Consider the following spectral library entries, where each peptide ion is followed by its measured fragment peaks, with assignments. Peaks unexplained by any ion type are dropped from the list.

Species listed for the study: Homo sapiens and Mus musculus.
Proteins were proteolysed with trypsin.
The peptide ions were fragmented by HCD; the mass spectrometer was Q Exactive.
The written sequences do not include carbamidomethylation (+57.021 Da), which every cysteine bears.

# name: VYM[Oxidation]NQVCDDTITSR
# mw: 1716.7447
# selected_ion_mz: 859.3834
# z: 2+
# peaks
m/z=136.076, I=33 "imm(Y)"
m/z=175.118, I=19 "y1"
m/z=235.142, I=15 "a2"
m/z=262.084, I=13 "internal-M[Oxidation]N"
m/z=262.149, I=17 "y2"
m/z=263.138, I=22 "b2"
m/z=311.103, I=7 "internal-YM[Oxidation]"
m/z=363.198, I=36 "y3"
m/z=390.140, I=13 "internal-M[Oxidation]NQ"
m/z=410.170, I=15 "b3"
m/z=476.278, I=6 "y4"
m/z=524.212, I=13 "b4"
m/z=577.332, I=23 "y5"
m/z=635.240, I=18 "b5-NH3"
m/z=652.270, I=16 "b5"
m/z=692.349, I=18 "y6"
m/z=751.335, I=6 "b6"
m/z=807.386, I=21 "y7"
m/z=967.415, I=100 "y8"
m/z=1066.483, I=64 "y9"
m/z=1177.505, I=6 "y10-NH3"
m/z=1194.526, I=19 "y10"
m/z=1308.579, I=44 "y11"
P(correct): 0.99